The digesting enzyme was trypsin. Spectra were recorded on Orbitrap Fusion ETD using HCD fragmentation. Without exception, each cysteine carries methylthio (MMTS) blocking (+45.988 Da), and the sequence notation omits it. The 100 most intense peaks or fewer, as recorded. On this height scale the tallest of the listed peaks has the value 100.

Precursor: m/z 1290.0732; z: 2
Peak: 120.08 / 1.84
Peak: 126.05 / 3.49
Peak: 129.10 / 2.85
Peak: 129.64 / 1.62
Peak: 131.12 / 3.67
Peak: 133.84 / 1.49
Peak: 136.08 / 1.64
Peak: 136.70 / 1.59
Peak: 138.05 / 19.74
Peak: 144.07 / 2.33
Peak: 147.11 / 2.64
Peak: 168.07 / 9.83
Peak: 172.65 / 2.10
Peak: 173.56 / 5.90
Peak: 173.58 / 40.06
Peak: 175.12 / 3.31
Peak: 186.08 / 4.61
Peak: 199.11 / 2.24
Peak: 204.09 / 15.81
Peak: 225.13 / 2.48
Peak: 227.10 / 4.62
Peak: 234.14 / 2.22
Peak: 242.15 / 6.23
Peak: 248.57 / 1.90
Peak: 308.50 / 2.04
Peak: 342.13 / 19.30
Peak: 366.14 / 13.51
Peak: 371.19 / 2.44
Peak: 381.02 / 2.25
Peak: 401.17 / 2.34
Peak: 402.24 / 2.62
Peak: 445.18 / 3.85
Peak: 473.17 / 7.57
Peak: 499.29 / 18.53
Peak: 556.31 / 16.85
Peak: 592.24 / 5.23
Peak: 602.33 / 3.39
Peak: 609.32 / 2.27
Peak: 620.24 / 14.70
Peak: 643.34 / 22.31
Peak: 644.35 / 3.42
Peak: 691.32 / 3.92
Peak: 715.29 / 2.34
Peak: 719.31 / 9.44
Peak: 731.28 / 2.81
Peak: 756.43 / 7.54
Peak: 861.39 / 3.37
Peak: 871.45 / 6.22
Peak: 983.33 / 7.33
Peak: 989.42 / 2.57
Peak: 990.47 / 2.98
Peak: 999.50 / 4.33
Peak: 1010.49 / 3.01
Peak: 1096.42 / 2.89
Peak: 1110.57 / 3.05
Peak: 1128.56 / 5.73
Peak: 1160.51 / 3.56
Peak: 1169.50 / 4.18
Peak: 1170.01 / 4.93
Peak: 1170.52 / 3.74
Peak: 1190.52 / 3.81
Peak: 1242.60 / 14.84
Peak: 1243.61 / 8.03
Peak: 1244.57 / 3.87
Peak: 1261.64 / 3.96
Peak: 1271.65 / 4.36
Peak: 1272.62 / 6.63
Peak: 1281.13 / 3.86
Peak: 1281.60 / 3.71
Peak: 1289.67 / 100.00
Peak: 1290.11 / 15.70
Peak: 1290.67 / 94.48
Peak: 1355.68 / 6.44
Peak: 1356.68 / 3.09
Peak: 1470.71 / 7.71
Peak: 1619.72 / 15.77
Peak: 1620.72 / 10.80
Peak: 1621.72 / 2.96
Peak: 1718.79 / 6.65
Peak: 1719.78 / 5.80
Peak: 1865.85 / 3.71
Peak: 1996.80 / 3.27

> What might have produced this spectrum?
1. IQPEDMFVCDINEQDISGPPASK, 99%

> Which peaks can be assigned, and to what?
147.11 is y1, 234.14 is y2, 402.24 is y4, 499.29 is y5, 556.31 is y6, 643.34 is y7, 756.43 is y8, 871.45 is y9, 999.50 is y10, 1128.56 is y11, 1242.60 is y12, 1355.68 is y13, 1470.71 is y14, 1619.72 is y15, 1718.79 is y16, 1865.85 is y17, 1169.50 is y21++, 242.15 is b2, 861.39 is b7, 129.10 is y1-H2O, 1160.51 is y21-H2O++, 225.13 is b2-NH3, 342.13 is internal-PED, 473.17 is internal-PEDM, 620.24 is internal-PEDMF, 719.31 is internal-PEDMFV, 120.08 is Imm-F, 644.35 is y7 13C, 1170.01 is y21++ 13C, 1170.52 is y21++ 13C2, 1243.61 is y12 13C, 1356.68 is y13 13C, 1620.72 is y15 13C, 1621.72 is y15 13C2, 1719.78 is y16 13C